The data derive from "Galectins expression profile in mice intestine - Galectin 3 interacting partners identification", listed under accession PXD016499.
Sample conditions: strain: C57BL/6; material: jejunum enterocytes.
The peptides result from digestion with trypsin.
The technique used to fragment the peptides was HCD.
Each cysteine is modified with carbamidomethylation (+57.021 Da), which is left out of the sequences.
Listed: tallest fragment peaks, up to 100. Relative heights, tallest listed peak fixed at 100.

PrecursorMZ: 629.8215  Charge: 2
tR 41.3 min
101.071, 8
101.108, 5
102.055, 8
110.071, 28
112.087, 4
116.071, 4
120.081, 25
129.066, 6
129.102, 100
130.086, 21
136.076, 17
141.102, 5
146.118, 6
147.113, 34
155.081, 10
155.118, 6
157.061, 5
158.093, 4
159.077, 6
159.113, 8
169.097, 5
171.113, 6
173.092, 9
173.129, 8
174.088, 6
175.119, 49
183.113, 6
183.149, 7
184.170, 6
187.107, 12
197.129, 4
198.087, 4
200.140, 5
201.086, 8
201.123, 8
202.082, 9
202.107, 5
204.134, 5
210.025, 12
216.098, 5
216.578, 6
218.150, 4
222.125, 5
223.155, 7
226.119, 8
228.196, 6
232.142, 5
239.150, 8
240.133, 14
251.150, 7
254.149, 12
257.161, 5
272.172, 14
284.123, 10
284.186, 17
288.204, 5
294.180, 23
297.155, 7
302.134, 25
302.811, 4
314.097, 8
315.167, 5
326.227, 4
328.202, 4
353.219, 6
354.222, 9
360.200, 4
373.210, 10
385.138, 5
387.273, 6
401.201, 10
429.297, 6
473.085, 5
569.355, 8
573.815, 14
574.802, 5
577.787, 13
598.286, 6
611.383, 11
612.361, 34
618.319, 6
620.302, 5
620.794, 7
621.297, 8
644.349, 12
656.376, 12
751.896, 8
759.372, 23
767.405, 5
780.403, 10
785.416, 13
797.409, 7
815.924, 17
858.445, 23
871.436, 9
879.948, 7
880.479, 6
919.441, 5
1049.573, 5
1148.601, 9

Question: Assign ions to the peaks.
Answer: 175.119: y1, 232.142: y2, 360.200: y3, 644.349: y6, 759.372: y7, 858.445: y8, 187.107: b2, 302.134: b3, 401.201: b4, 158.093: y1-NH3, 169.097: b2-H2O, 284.123: b3-H2O, 159.113: a2, 373.210: a4, 101.071: imm Q, 112.087: imm R-NH3

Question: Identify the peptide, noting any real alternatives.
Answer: VSDVVDGNIQGR (99%)

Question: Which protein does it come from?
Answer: Gasdermin-D (Gsdmd, Q9D8T2), residues 83 to 94.

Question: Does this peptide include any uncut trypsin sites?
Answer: Missed cleavages: none.